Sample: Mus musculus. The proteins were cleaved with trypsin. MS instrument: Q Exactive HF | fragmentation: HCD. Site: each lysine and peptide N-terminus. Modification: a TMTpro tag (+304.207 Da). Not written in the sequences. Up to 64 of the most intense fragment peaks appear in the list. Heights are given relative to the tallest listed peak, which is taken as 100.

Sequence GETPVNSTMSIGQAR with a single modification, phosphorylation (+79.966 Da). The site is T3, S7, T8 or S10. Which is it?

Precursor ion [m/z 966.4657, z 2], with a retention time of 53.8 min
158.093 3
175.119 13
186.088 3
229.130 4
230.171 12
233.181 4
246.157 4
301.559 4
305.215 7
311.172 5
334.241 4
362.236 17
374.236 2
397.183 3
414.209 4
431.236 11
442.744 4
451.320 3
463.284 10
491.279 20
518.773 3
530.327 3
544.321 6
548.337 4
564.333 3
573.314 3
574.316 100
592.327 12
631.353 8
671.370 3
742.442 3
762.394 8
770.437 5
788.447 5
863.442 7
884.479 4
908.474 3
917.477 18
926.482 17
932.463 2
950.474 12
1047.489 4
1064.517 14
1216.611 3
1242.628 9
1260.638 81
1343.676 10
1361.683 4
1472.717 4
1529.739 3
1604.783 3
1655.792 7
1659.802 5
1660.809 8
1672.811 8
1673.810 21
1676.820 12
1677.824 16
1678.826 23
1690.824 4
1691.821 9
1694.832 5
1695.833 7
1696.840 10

T3, not S7, is consistent with y9+ at 950.474, y10+ at 1064.517 and y12+ at 1260.638. Checked against y9+ at 950.474, y10+ at 1064.517 and y12+ at 1260.638: T3 fits, no fit for T8. Putting the modification on T3 matches y9+ at 950.474, y10+ at 1064.517 and y12+ at 1260.638; putting it on S10 does not. The position is T3, as in GET(ph)PVNSTMSIGQAR.

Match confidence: 0.99
Fragment matches:
m/z 158.093: y1-NH3+
m/z 175.119: y1+
m/z 186.088: internal GQ
m/z 229.130: y2-NH3+
m/z 246.157: y2+
m/z 305.215: whole tag
m/z 311.172: internal PVN
m/z 334.241: a1+
m/z 362.236: b1+
m/z 414.209: y4-NH3+
m/z 431.236: y4+
m/z 463.284: a2+
m/z 491.279: b2+
m/z 544.321: y5+
m/z 574.316: b3-H3PO4+
m/z 631.353: y6+
m/z 671.370: b4-H3PO4+
m/z 762.394: y7+
m/z 770.437: b5-H3PO4+
m/z 863.442: y8+
m/z 884.479: b6-H3PO4+
m/z 917.477: parent-H3PO4++
m/z 932.463: y9-H2O+
m/z 950.474: y9+
m/z 1047.489: y10-NH3+
m/z 1064.517: y10+
m/z 1242.628: y12-H2O+
m/z 1260.638: y12+
m/z 1343.676: y13-H3PO4+
m/z 1472.717: y14-H3PO4+